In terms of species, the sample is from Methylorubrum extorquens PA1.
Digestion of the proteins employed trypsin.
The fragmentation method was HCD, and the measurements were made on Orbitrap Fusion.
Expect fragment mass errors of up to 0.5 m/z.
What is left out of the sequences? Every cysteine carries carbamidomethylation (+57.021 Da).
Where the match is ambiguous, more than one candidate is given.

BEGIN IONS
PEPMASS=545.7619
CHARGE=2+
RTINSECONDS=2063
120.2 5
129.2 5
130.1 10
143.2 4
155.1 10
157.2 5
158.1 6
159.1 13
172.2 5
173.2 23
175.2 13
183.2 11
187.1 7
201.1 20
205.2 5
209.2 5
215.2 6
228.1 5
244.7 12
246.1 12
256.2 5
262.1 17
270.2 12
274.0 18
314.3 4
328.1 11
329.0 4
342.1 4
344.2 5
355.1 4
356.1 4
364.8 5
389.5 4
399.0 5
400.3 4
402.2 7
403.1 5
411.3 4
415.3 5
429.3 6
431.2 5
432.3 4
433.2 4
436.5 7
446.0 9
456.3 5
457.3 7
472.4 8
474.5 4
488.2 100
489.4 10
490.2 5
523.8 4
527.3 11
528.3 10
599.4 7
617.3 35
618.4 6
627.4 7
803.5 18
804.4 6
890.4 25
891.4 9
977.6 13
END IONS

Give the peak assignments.
- y1 +R, 175.2
- y2 +S, 262.1
- y4 +PE, 488.2
- y4++, 244.7
- y5 +E, 617.3
- y6 +W, 803.5
- y7 +S, 890.4
- y7++, 446.0
- y8 +S, 977.6
- b2 +LS, 201.1
- y1-H2O, 157.2
- y1-NH3, 158.1
- y5-H2O, 599.4
- b2-H2O, 183.2
- b3-H2O, 270.2
- b4-H2O, 456.3
- a2, 173.2
- imm. W, 159.1
- y4 M+1, 489.4
- y5 M+1, 618.4
- y6 M+1, 804.4
- y7 M+1, 891.4

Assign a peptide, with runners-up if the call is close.
LSSWEPESR - high, 99%

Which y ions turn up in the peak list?
y1, y2, y4, y5, y6, y7 and y8.